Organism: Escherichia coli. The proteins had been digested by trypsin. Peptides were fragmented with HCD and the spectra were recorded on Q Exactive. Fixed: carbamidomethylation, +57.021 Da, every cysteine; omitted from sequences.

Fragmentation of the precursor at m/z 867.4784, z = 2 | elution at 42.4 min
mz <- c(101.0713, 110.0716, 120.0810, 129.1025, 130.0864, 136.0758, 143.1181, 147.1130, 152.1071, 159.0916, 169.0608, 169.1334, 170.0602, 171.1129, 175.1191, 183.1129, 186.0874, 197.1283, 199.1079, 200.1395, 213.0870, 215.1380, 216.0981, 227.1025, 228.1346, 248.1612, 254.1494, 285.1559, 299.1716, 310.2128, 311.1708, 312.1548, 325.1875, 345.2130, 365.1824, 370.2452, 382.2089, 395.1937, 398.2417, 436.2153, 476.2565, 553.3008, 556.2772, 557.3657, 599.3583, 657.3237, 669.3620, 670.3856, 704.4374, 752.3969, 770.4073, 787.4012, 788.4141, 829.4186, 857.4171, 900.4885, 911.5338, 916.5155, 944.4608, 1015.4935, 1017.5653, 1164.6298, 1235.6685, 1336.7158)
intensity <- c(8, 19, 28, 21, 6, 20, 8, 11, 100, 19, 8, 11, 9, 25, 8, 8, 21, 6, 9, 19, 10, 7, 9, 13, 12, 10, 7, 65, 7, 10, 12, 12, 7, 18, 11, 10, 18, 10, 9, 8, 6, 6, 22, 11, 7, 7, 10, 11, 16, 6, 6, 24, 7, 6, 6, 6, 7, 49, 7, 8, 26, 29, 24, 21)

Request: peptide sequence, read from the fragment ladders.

The precursor has m/z 867.4784 and charge 2+, which gives a neutral mass of 1732.942 Da.

With water plus a proton (19.018) as the starting point, the y ladder from the C-terminus reads:
y1 147.1130: +128.0952 = K
y2 248.1612: +101.0482 = T
y ion 557.3657: +309.2045 = a stretch that the mass alone does not identify
y ion 704.4374: +147.0717 = F
y ion 916.5155: +212.0781 = a gap that could be D + P
y ion 1017.5653: +101.0498 = T
y ion 1164.6298: +147.0645 = F
y ion 1235.6685: +71.0387 = A
y ion 1336.7158: +101.0473 = T
From the end of the y ladder to the whole peptide (MH+): 397.23 = a stretch that the mass alone does not identify

The b ladder begins at 1.007 (a proton) and is read from the N-terminus:
b2 171.1129: +170.1056 = a gap that could be A + V, or G + L/I
b3 285.1559: +114.0430 = N
b4 398.2417: +113.0858 = L/I

So far the sequence reads [170.1056]NLTAFT[212.0781]F[309.2045]TK, with masses in place of the unread parts. Any L could be I.

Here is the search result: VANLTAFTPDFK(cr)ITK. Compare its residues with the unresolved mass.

170.1056: VA, 170.106 by calculation
212.0781: PD, 212.080 by calculation
309.2045: K(cr)I, 309.205 by calculation
The whole peptide comes to 1732.940 Da, against 1732.942 measured.

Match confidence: confident
Peak identities: 147.1130: y1 +K, 248.1612: y2 +T, 557.3657: y4 +K(cr)I, 704.4374: y5 +F, 916.5155: y7 +PD, 1017.5653: y8 +T, 1164.6298: y9 +F, 1235.6685: y10 +A, 1336.7158: y11 +T, 171.1129: b2 +VA, 285.1559: b3 +N, 398.2417: b4 +L, 129.1025: y1-H2O, 130.0864: y1-NH3, 553.3008: b6-NH3, 143.1181: a2, 370.2452: a4, 299.1716: ANL internal, 556.2772: PDFK(cr) internal, 669.3620: PDFK(cr)I internal, 770.4073: PDFK(cr)IT internal, 120.0810: immonium F